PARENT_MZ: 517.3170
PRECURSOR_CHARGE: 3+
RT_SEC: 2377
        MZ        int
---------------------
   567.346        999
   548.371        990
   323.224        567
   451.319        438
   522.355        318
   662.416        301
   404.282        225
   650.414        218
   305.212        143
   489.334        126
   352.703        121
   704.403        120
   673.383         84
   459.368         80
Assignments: 451.319 [y1 +K(+304.21)], 548.371 [y2 +P], 662.416 [y3 +N], 404.282 [b1 +(+304.21)-V], 567.346 [b2 +Y], 704.403 [b3 +H], 352.703 [b3^2], 305.212 [cleaved tag]
Candidates, best first:
- (+304.21)-VYHALNPK(+304.21) (99%)
Elemental formula: C60[13C]14H118N14[15N]4O17
Calculated mass: 1548.9273 Da
Error: +1.2 ppm
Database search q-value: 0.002

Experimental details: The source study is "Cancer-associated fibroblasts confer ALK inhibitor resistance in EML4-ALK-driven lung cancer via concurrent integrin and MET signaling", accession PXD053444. The sample under study is from Homo sapiens. Recorded for this sample: run type: fraction series; extract: whole proteome (no phospho-enrichment); tmt channels: vehicle (DMSO) or ALK inhibitor (AL1), monoculture or coculture with fibroblasts, 4 replicates each; fraction: 24. Cleaved with trypsin. The mass spectrometer used for acquisition was Q Exactive.